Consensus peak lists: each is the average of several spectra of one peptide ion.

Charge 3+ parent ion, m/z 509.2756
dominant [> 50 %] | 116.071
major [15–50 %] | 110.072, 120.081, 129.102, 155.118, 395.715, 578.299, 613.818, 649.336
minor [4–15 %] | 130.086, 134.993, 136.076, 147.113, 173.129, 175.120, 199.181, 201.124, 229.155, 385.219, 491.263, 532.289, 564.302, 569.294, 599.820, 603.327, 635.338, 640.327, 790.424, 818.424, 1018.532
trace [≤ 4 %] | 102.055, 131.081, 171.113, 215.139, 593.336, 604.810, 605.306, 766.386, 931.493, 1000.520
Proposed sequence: KANAFAGSALSHAALP 99%
Chemical formula: C68H108N20O20; Theoretical neutral mass: 1524.8049 Da; Matched intensity: 67%
Peak labels:
116.07: y(1)+
229.16: y(2)+
385.22: b(4)+
532.29: b(5)+
603.33: b(6)+
931.49: b(10)+
1018.53: b(11)+
578.30: b(12)++
613.82: b(13)++
649.34: b(14)++
1000.52: b(11)-H2O+
569.29: b(12)-H2O++
604.81: b(13)-H2O++
605.31: b(13)-NH3++
640.33: b(14)-H2O++
173.13: internal LS-CO
201.12: internal LS
110.07: imm H
120.08: imm F

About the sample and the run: The material is from Escherichia coli. Tandem mass spectra were obtained by HCD.